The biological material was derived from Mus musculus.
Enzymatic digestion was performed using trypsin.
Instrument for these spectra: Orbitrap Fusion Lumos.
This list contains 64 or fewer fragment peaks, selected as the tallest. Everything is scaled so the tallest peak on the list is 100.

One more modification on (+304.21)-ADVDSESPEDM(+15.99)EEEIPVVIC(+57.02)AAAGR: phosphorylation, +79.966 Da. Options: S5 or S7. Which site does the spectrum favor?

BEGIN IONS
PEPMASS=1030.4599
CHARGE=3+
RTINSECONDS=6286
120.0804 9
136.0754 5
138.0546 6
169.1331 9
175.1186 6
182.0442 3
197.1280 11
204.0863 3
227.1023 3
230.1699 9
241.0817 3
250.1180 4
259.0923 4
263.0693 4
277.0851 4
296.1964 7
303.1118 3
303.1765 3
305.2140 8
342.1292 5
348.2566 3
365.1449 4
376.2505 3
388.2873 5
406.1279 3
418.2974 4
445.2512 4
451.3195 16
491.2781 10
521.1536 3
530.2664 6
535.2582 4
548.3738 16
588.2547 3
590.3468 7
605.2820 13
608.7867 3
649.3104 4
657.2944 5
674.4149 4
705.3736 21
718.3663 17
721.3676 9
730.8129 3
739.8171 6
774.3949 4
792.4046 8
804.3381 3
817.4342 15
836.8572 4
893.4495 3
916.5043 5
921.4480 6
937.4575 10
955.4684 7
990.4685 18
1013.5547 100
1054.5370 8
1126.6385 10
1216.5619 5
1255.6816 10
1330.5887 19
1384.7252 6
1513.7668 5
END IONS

Fits S7, not S5: b5 at 792.4046 and b6 at 921.4480. S7 carries the modification: (+304.21)-ADVDSES(+79.97)PEDM(+15.99)EEEIPVVIC(+57.02)AAAGR.

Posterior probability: 99%
Labelled peaks: 169.13 (internal PV-CO) | 175.12 (y1) | 197.13 (internal PV) | 227.10 (internal PE) | 241.08 (internal EE-H2O) | 259.09 (internal EE) | 263.07 (internal DM(+15.99)) | 277.09 (internal M(+15.99)E) | 296.20 (internal PVV) | 303.11 (internal C(+57.02)AA) | 303.18 (y3) | 305.21 (intact tag) | 342.13 (internal PED) | 348.26 (a1) | 376.25 (b1) | 406.13 (internal M(+15.99)EE) | 445.25 (y5) | 491.28 (b2) | 521.15 (internal EDM(+15.99)E) | 588.25 (y6-NH3) | 590.35 (b3) | 605.28 (y6) | 705.37 (b4) | 718.37 (y7) | 774.39 (b5-H2O) | 792.40 (b5) | 817.43 (y8) | 893.45 (a6) | 916.50 (y9) | 921.45 (b6) | 990.47 (b7-H3PO4) | 1013.55 (y10) | 1126.64 (y11) | 1216.56 (b9-H3PO4) | 1255.68 (y12) | 1384.73 (y13) | 1513.77 (y14)